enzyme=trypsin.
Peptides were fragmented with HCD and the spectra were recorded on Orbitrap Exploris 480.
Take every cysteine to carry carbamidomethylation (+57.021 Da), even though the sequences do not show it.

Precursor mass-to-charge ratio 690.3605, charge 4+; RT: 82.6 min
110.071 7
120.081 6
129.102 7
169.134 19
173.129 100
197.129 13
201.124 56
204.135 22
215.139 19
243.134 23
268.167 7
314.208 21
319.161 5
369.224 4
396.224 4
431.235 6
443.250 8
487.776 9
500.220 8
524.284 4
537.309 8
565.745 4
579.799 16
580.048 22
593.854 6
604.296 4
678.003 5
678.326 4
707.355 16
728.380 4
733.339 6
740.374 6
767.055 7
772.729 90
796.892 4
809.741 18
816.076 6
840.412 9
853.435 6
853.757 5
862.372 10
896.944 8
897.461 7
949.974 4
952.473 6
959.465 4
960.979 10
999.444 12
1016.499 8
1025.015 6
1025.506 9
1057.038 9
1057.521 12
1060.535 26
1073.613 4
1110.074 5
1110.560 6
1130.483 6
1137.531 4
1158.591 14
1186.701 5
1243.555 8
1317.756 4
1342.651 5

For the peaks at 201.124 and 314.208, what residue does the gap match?
Between the peaks lies a gap of 113.084, matching leucine or isoleucine (L/I), for which the residue mass is 113.084.

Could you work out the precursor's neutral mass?
Multiplying (m/z − 1.00728) by 4 gives a neutral mass of 2757.413 Da.

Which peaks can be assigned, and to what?
110.07  H immonium
129.10  y1-H2O
169.13  int(PV-CO)
173.13  a2
197.13  int(PV)
201.12  b2
204.14  y2
215.14  int(LE-CO)
243.13  int(LE)
268.17  int(PVA)
314.21  b3
319.16  y3
396.22  int(PVAQ)
443.25  b4
500.22  y9^2
524.28  int(PVAQQ)
565.75  y10^2
604.30  y6
707.36  y19^3
733.34  y7
740.37  y20^3
772.73  y21^3
796.89  y14^2
840.41  y15^2
853.44  y23^3
862.37  y8
896.94  y16^2
952.47  y17-NH3^2
960.98  y17^2
999.44  y9
1016.50  y18-NH3^2
1025.02  y18^2
1060.54  y19^2
1110.07  y20^2
1130.48  y10
1158.59  y21^2
1243.56  y11
1342.65  y12

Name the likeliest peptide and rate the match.
SILEPVAQQISHLVIMHEEGEVDGK (prob. 99%)

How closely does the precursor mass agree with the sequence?
Error +4.4 ppm vs. calculated m/z 690.3575.